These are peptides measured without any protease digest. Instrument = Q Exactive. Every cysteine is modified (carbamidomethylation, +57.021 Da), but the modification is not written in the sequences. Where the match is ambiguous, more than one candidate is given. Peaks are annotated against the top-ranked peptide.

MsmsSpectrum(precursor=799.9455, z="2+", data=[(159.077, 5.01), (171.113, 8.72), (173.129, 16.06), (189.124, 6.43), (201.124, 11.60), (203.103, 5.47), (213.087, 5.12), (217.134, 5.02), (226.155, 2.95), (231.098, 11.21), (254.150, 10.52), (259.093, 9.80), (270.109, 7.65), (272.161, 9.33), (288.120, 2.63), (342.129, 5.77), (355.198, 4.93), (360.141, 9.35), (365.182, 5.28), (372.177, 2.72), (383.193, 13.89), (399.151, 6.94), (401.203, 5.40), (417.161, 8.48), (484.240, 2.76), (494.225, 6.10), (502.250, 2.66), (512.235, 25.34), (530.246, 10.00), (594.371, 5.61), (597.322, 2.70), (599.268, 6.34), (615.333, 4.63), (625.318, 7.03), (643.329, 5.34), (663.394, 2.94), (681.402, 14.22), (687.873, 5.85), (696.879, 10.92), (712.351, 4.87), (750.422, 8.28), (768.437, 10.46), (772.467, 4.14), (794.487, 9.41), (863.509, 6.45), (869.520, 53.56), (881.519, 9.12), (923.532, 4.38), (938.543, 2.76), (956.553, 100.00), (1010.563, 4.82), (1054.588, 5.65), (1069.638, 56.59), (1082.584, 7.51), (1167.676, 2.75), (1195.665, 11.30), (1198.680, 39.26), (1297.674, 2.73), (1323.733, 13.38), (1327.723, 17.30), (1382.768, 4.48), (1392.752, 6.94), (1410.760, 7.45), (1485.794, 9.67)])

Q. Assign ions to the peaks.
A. y(2) (189.124); y(7) (772.467); y(8) (869.520); y(9) (956.553); y(10) (1069.638); y(11) (1198.680); y(12) (1327.723); y(14) (1485.794); b(2) (171.113); b(3) (272.161); b(4) (401.203); b(5) (530.246); b(6) (643.329); b(10) (1082.584); b(11) (1195.665); b(12) (1323.733); b(13) (1410.760); y(9)-H2O (938.543); b(3)-H2O (254.150); b(4)-H2O (383.193); b(5)-H2O (512.235); b(6)-H2O (625.318); b(7)-H2O (712.351); b(13)-H2O (1392.752); b(13)-H2O(2+) (696.879); a(5) (502.250); a(6) (615.333); a(10) (1054.588); a(11) (1167.676); a(13) (1382.768); GT internal (159.077); IS-CO internal (173.129); IS internal (201.124); TE-CO internal (203.103); TE-H2O internal (213.087); TE internal (231.098); EE internal (259.093); GTE-H2O internal (270.109); GTE internal (288.120); TEE-H2O internal (342.129); TEE internal (360.141); EEI internal (372.177); GTEE internal (417.161); PRVLQ internal (594.371); PRVLQS internal (681.402)

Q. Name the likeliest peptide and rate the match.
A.
1. LGTEEISPRVLQSLG (prob. 99%)

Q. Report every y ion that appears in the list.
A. y2, y7, y8, y9, y10, y11, y12 and y14.

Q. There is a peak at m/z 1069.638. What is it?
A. That's y(10) at m/z 1069.638, in other words the last 10 residues (ISPRVLQSLG), charge 1+.

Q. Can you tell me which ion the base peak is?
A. For m/z 956.553, the assignment is y(9): the last 9 residues (SPRVLQSLG), charge 1+.

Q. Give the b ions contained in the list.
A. b2, b3, b4, b5, b6, b10, b11, b12 and b13.